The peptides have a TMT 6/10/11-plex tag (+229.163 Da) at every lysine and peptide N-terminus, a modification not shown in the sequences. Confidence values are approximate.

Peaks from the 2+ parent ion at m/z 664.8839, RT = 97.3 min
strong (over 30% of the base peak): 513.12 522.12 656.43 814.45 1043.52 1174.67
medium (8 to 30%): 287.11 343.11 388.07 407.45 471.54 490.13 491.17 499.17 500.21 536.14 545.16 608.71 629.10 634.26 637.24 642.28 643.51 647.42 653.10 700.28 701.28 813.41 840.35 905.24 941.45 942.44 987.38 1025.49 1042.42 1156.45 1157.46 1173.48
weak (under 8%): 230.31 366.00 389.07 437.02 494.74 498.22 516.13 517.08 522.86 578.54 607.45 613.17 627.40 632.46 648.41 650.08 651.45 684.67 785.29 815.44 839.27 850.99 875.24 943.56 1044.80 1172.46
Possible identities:
1. LFPLIQTMH, probability 0.99
Calculated monoisotopic mass: 1327.7525 Da; Mass error: +0.5 ppm; Intensity explained: 21%; Cleavages seen: 7 of 8; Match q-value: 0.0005; Protein: Polyadenylate-binding protein 4 (PABPC4, Q13310); Observed mass: 1327.753 Da; Specificity: one end was not made by the enzyme
Annotated peaks:
mz,ion
287.11,y2
388.07,y3
516.13,y4
629.10,y5
839.27,y7
343.11,b1
490.13,b2
700.28,b4
813.41,b5
941.45,b6
1042.42,b7
1173.48,b8
498.22,y4-18
1025.49,b7-17
1156.45,b8-17
1157.46,b8-17 M+1

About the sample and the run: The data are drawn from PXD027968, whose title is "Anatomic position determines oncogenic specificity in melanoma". Organism of origin: Homo sapiens. Cell lysis, anti-V5 immunoprecipitation on Protein G beads, on-bead trypsin/LysC digestion, TMT11-plex labelling, high-pH reversed-phase fractionation into 4 fractions; EASY-nLC 1200 with Orbitrap Fusion Lumos, MS3 SPS. Recorded for this sample: strain: WM3918; material: melanoma cells; genotype: CRKL overexpression; extract: anti-V5 immunoprecipitation; multiplexed groups: V5-tagged CRKL bait (6 replicates) and untagged CRKL control (5 replicates). The digesting enzyme was trypsin. Tandem mass spectra were obtained on Orbitrap Fusion Lumos by means of CID fragmentation. The fragment scans are low resolution (about ±0.5 m/z).